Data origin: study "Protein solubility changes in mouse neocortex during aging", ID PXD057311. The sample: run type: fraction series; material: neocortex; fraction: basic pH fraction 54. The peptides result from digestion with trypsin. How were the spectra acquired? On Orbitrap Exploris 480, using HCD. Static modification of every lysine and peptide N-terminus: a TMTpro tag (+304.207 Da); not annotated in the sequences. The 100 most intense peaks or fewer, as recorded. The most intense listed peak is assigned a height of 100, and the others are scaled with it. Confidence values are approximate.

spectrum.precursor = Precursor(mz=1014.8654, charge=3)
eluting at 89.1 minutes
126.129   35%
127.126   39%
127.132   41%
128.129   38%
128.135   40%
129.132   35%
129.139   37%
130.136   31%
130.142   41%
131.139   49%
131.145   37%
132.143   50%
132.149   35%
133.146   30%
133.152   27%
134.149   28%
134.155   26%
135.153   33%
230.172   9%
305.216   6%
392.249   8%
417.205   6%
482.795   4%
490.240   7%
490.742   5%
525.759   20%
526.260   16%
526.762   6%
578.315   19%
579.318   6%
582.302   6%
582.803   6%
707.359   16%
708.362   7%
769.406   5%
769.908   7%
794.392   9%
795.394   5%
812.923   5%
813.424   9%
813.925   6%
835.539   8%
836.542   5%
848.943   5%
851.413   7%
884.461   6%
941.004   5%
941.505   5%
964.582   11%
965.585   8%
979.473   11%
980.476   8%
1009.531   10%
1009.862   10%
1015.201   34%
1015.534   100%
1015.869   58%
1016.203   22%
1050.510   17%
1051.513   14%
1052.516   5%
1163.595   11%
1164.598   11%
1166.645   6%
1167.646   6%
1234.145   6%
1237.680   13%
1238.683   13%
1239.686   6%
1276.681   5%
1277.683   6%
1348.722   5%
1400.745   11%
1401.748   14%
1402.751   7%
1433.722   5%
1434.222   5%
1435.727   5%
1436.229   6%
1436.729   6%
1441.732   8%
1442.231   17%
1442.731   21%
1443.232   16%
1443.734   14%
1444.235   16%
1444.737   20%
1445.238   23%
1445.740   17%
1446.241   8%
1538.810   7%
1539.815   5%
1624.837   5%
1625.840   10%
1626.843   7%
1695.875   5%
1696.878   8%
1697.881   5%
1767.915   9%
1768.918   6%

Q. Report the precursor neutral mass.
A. First m/z − 1.00728, then × 3: 3041.574 Da.

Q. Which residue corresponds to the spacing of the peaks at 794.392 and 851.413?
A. Spacing 57.021 -> glycine (G), residue mass 57.021.

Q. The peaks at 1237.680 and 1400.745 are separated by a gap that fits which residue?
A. The match is tyrosine (Y): gap 163.065, residue mass 163.063.

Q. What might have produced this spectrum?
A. SADESGQALLAASHYASDEVREK
Assignment confidence: almost certain, 99%

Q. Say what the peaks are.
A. 126.129 reporter, 127.126 reporter, 127.132 reporter, 128.129 reporter, 128.135 reporter, 129.132 reporter, 129.139 reporter, 130.136 reporter, 130.142 reporter, 131.139 reporter, 131.145 reporter, 132.143 reporter, 132.149 reporter, 133.146 reporter, 133.152 reporter, 134.149 reporter, 134.155 reporter, 135.153 reporter, 305.216 tag ion, 392.249 b1, 482.795 y5²⁺, 578.315 b3, 579.318 b3+i, 707.359 b4, 708.362 b4+i, 769.406 y10²⁺, 769.908 y10²⁺+i, 794.392 b5, 795.394 b5+i, 812.923 y11²⁺, 813.424 y11²⁺+i, 813.925 y11²⁺+2i, 835.539 y4, 836.542 y4+i, 851.413 b6, 964.582 y5, 965.585 y5+i, 979.473 b7, 980.476 b7+i, 1050.510 b8, 1051.513 b8+i, 1052.516 b8+2i, 1163.595 b9, 1164.598 b9+i, 1166.645 y7, 1167.646 y7+i, 1237.680 y8, 1238.683 y8+i, 1239.686 y8+2i, 1276.681 b10, 1277.683 b10+i, 1400.745 y9, 1401.748 y9+i, 1402.751 y9+2i, 1624.837 y11, 1625.840 y11+i, 1626.843 y11+2i, 1695.875 y12, 1696.878 y12+i, 1697.881 y12+2i

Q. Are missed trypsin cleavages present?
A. 1: after R21.

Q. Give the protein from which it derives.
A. Spectrin alpha chain, non-erythrocytic 1 (Sptan1, P16546), residues 419 to 441.

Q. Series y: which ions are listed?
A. y4, y5, y7, y8, y9, y10, y11 and y12.